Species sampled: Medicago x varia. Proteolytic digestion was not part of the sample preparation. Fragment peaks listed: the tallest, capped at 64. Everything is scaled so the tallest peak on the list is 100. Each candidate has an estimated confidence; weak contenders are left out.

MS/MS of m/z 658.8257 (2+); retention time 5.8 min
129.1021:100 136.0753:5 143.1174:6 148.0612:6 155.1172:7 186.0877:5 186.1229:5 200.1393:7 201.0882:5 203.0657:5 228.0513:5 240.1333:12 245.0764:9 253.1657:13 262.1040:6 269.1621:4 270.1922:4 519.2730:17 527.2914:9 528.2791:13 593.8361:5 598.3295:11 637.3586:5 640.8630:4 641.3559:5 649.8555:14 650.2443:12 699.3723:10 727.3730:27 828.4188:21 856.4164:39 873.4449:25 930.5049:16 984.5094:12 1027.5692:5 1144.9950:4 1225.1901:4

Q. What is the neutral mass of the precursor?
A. With 1.00728 as the proton mass, (m/z − 1.00728) × 2 = 1315.637 Da.

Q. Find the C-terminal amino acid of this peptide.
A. E = glutamate.

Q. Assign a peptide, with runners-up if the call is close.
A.
  IRQEAEEKANE, confident

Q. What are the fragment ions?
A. 148.0612 y1 +E | 262.1040 y2 +N | 270.1922 b2 +IR | 527.2914 b4 +QE | 598.3295 b5 +A | 727.3730 b6 +E | 856.4164 b7 +E | 984.5094 b8 +K | 528.2791 b9++ +A | 245.0764 y2-NH3 | 253.1657 b2-NH3 | 519.2730 b9-H2O++ | 828.4188 a7